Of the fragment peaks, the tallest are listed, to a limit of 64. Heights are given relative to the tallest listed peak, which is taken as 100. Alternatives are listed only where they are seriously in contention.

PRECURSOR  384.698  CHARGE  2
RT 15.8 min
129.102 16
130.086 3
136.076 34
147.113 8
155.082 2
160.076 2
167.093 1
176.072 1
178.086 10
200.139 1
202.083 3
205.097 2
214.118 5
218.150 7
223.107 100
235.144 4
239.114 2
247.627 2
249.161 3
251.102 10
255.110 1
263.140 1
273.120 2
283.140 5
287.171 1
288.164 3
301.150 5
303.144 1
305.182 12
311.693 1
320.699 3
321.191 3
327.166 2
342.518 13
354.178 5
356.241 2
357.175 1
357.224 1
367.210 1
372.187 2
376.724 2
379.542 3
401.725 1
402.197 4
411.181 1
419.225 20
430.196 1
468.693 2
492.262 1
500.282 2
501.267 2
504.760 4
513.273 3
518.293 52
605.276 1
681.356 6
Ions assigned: y1 +K = 147.113; y2 +A = 218.150; y3 +S = 305.182; y4 +N = 419.225; y5 +V = 518.293; y6 +Y = 681.356; b2 +SY = 251.102; y1-H2O = 129.102; y1-NH3 = 130.086; y2-H2O = 200.139; y3-H2O = 287.171; y4-NH3 = 402.197; y5-H2O = 500.282; y5-NH3 = 501.267; a2 = 223.107; internal-NS = 202.083; internal-VN = 214.118; internal-YV-CO = 235.144; internal-NSA-H2O = 255.110; internal-YV = 263.140; internal-NSA = 273.120; internal-VNS-H2O = 283.140; internal-VNS = 301.150; internal-VNSA = 372.187; imm. Y = 136.076
Proposed peptide: SYVNSAK
Chance of being right: 0.99
Molecular formula: C33H53N9O12
Theoretical neutral mass: 767.3814 Da
Intensity explained: 79%
Backbone bonds with an ion: 6 of 6
Species: Trichoplusia ni
Precursor neutral mass: 767.381 Da

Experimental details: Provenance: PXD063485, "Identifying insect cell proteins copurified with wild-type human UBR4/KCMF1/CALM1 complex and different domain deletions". In terms of species, the sample is from Trichoplusia ni. Sample details: strain: High Five cells; material: purified recombinant human UBR4/KCMF1/CALM1 complex with copurified insect proteins; extract: HisTrap affinity and size-exclusion purification. The digestion used trypsin. Mass spectrometer Orbitrap Exploris 480, fragmentation HCD.